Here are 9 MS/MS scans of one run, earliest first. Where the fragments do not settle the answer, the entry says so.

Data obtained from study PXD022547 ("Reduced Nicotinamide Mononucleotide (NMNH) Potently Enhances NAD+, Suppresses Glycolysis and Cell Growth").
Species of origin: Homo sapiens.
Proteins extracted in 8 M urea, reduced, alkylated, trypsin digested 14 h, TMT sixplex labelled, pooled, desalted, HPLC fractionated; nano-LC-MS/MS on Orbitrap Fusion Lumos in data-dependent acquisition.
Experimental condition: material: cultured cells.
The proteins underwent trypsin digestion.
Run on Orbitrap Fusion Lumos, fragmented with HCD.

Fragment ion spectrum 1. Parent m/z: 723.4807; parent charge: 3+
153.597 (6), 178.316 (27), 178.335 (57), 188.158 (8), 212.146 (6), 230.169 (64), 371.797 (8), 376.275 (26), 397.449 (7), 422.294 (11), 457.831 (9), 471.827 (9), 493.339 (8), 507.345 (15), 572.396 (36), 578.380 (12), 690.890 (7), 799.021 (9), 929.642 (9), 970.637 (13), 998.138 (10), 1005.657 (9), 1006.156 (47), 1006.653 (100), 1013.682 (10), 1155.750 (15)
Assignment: (tmt)-KK(tmt)QVAPEK(tmt)PVK(tmt), tentative, 60%; else K(tmt)K(tmt)QVAPEK(tmt)PVK(tmt), doubtful, 30%
Identified fragments for the first candidate:
m/z 376.275: y1
m/z 572.396: y3
m/z 1155.750: y6
m/z 578.380: y6++
m/z 422.294: b3++
m/z 471.827: b4++
m/z 1013.682: b5
m/z 507.345: b5++
m/z 799.021: b8++
m/z 230.169: tag ion

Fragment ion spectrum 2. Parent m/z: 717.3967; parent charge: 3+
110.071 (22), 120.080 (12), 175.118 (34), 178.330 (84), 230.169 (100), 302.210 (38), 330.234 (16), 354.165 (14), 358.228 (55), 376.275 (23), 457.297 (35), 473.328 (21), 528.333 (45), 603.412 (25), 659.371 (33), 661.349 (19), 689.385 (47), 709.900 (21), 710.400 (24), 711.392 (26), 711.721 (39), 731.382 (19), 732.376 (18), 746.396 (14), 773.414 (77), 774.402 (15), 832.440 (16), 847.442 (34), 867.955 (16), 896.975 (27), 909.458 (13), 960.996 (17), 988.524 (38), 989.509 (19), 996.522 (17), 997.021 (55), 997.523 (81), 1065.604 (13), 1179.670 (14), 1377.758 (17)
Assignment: (tmt)-QVAMNPTNTVFDAK(tmt)R, confident, 99%
Identified fragments:
m/z 175.118: y1
m/z 603.412: y3
m/z 302.210: y3++
m/z 1179.670: y8
m/z 1377.758: y10
m/z 689.385: y10++
m/z 746.396: y11++
m/z 847.442: y13++
m/z 896.975: y14++
m/z 358.228: b1
m/z 457.297: b2
m/z 528.333: b3
m/z 659.371: b4
m/z 773.414: b5
m/z 988.524: b14++
m/z 330.234: a1
m/z 711.392: p-H2O+++
m/z 711.721: p-NH3+++
m/z 120.080: immonium F
m/z 230.169: tag ion

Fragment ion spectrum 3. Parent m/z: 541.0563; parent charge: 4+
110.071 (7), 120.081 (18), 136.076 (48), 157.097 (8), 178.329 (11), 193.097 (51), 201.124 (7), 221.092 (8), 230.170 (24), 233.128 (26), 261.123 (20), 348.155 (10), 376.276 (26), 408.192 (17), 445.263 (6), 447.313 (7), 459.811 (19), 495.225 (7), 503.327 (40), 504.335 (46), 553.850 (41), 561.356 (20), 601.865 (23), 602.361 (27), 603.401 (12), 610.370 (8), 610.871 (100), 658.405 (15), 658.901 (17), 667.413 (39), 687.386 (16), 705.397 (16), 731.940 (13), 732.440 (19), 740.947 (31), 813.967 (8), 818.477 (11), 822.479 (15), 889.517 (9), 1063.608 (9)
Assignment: GYISPYFINTSK(tmt)GQK(tmt), confident, 99%
Identified fragments:
m/z 376.276: y1
m/z 504.335: y2
m/z 561.356: y3
m/z 459.811: y4++
m/z 503.327: y5++
m/z 553.850: y6++
m/z 610.871: y7++
m/z 667.413: y8++
m/z 740.947: y9++
m/z 822.479: y10++
m/z 221.092: b2
m/z 601.865: y7-H2O++
m/z 602.361: y7-NH3++
m/z 658.405: y8-H2O++
m/z 658.901: y8-NH3++
m/z 731.940: y9-H2O++
m/z 732.440: y9-NH3++
m/z 813.967: y10-NH3++
m/z 193.097: a2
m/z 201.124: int IS
m/z 233.128: int PY-CO
m/z 261.123: int PY
m/z 348.155: int SPY
m/z 408.192: int PYF
m/z 495.225: int SPYF
m/z 120.081: immonium F
m/z 136.076: immonium Y
m/z 230.170: tag ion

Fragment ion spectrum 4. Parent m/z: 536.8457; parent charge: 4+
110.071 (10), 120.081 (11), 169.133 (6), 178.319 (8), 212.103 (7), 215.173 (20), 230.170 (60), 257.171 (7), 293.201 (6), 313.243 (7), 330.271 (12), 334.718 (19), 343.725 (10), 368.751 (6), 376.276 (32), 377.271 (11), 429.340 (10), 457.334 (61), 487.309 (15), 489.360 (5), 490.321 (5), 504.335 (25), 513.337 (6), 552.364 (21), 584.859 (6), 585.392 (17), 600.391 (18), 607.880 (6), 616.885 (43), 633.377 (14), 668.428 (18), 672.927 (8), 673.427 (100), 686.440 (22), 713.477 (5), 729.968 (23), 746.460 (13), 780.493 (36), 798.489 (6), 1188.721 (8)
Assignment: K(tmt)VQTILEK(tmt)LEQK(tmt), confident, 99%
Identified fragments:
m/z 376.276: y1
m/z 504.335: y2
m/z 633.377: y3
m/z 746.460: y4
m/z 552.364: y5++
m/z 616.885: y6++
m/z 673.427: y7++
m/z 729.968: y8++
m/z 780.493: y9++
m/z 457.334: b2
m/z 585.392: b3
m/z 293.201: b3++
m/z 686.440: b4
m/z 343.725: b4++
m/z 487.309: y2-NH3
m/z 607.880: y6-H2O++
m/z 668.428: b4-H2O
m/z 334.718: b4-H2O++
m/z 330.271: a1
m/z 429.340: a2
m/z 600.391: int LEK(tmt)
m/z 713.477: int ILEK(tmt)
m/z 230.170: tag ion

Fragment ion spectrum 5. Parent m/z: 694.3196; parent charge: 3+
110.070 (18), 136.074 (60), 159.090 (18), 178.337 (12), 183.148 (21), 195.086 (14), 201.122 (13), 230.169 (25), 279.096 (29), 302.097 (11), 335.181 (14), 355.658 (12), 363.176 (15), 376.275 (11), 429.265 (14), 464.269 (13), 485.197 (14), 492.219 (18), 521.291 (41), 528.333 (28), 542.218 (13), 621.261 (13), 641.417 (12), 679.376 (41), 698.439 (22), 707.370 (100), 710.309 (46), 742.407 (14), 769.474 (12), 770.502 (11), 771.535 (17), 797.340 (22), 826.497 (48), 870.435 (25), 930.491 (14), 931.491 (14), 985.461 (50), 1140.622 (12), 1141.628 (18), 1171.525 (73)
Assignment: (tmt)-FSGWYDADLSPAGHEEA, confident, 99%
Identified fragments:
m/z 485.197: y4
m/z 542.218: y5
m/z 710.309: y7
m/z 355.658: y7++
m/z 797.340: y8
m/z 464.269: b2
m/z 521.291: b3
m/z 707.370: b4
m/z 870.435: b5
m/z 985.461: b6
m/z 1171.525: b8
m/z 679.376: a4
m/z 195.086: int GH
m/z 201.122: int LS
m/z 279.096: int YD
m/z 302.097: int DAD
m/z 363.176: int PAGH
m/z 492.219: int PAGHE
m/z 621.261: int PAGHEE
m/z 110.070: immonium H
m/z 136.074: immonium Y
m/z 159.090: immonium W
m/z 230.169: tag ion

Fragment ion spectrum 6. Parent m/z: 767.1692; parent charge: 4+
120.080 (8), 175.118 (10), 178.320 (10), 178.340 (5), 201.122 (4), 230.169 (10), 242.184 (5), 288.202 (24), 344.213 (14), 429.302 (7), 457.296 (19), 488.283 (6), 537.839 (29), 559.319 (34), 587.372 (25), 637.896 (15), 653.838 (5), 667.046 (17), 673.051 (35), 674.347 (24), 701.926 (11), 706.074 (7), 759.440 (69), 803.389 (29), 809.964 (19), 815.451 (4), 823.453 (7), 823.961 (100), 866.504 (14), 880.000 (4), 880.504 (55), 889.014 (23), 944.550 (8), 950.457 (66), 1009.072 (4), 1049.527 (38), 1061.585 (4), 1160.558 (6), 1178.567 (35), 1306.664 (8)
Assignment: NLPYK(tmt)VTQDELK(tmt)EVFEDAAEIR, fairly confident, 90%
Identified fragments:
m/z 175.118: y1
m/z 288.202: y2
m/z 488.283: y4
m/z 559.319: y5
m/z 674.347: y6
m/z 803.389: y7
m/z 950.457: y8
m/z 1049.527: y9
m/z 1178.567: y10
m/z 944.550: b12++
m/z 1009.072: b13++
m/z 673.051: b13+++
m/z 706.074: b14+++
m/z 1160.558: y10-H2O
m/z 201.122: int VT
m/z 120.080: immonium F
m/z 230.169: tag ion

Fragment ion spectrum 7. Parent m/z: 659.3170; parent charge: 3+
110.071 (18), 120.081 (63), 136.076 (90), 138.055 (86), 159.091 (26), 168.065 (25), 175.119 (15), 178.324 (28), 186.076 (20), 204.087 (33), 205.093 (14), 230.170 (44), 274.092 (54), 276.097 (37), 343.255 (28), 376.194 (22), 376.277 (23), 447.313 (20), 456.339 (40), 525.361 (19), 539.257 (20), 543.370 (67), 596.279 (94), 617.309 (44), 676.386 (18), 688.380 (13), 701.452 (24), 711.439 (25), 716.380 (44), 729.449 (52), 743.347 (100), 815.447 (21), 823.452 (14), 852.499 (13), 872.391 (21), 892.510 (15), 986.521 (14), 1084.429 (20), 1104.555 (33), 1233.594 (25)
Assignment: (tmt)-LISWYDN(-nh3)EFGYSNR, leaning, 75%
Identified fragments:
m/z 175.119: y1
m/z 376.194: y3
m/z 539.257: y4
m/z 596.279: y5
m/z 743.347: y6
m/z 872.391: y7
m/z 1084.429: y9
m/z 343.255: b1
m/z 456.339: b2
m/z 543.370: b3
m/z 729.449: b4
m/z 892.510: b5
m/z 1104.555: b7
m/z 1233.594: b8
m/z 525.361: b3-H2O
m/z 711.439: b4-H2O
m/z 701.452: a4
m/z 120.081: immonium F
m/z 136.076: immonium Y
m/z 159.091: immonium W
m/z 230.170: tag ion

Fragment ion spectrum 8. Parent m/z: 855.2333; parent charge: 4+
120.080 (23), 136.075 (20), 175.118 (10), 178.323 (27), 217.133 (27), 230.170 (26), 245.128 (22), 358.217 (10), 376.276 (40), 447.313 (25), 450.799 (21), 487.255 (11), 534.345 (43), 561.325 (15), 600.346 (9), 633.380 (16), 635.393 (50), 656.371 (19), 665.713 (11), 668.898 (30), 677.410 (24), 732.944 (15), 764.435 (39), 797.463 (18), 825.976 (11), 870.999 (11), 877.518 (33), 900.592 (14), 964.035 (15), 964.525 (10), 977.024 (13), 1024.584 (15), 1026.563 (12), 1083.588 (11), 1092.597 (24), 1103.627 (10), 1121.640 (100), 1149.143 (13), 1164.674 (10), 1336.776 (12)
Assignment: (tmt)-KVVDYTTAK(tmt)EFADSLGIPFLETSAK(tmt), tentative, 55%; else K(tmt)VVDYTTAK(tmt)EFADSLGIPFLETSAK(tmt), tentative, 40%
Identified fragments for the first candidate:
m/z 376.276: y1
m/z 447.313: y2
m/z 534.345: y3
m/z 635.393: y4
m/z 764.435: y5
m/z 877.518: y6
m/z 1024.584: y7
m/z 1121.640: y8
m/z 561.325: y8++
m/z 732.944: b9++
m/z 797.463: b10++
m/z 870.999: b11++
m/z 964.035: b13++
m/z 1092.597: b16++
m/z 1149.143: b17++
m/z 1103.627: y8-H2O
m/z 1083.588: b16-H2O++
m/z 217.133: int PF-CO
m/z 245.128: int PF
m/z 487.255: int PFLE
m/z 120.080: immonium F
m/z 136.075: immonium Y
m/z 230.170: tag ion

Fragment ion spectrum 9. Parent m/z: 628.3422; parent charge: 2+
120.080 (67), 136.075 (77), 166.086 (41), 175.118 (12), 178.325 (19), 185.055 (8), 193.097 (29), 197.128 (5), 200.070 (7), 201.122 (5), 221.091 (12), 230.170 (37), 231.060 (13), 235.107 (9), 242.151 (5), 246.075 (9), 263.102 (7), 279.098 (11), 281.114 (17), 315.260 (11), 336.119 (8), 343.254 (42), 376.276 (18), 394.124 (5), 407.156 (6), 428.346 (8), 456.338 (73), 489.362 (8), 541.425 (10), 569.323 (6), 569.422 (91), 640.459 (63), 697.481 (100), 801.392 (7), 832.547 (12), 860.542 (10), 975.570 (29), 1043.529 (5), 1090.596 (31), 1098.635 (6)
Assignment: (tmt)-LLLAGYDDF, confident, 99%
Identified fragments:
m/z 166.086: y1
m/z 281.114: y2
m/z 343.254: b1
m/z 456.338: b2
m/z 569.422: b3
m/z 640.459: b4
m/z 697.481: b5
m/z 860.542: b6
m/z 975.570: b7
m/z 1090.596: b8
m/z 263.102: y2-H2O
m/z 315.260: a1
m/z 428.346: a2
m/z 541.425: a3
m/z 832.547: a6
m/z 193.097: int GY-CO
m/z 221.091: int GY
m/z 231.060: int DD
m/z 242.151: int LAG
m/z 279.098: int YD
m/z 336.119: int GYD
m/z 394.124: int YDD
m/z 407.156: int AGYD
m/z 120.080: immonium F
m/z 136.075: immonium Y
m/z 230.170: tag ion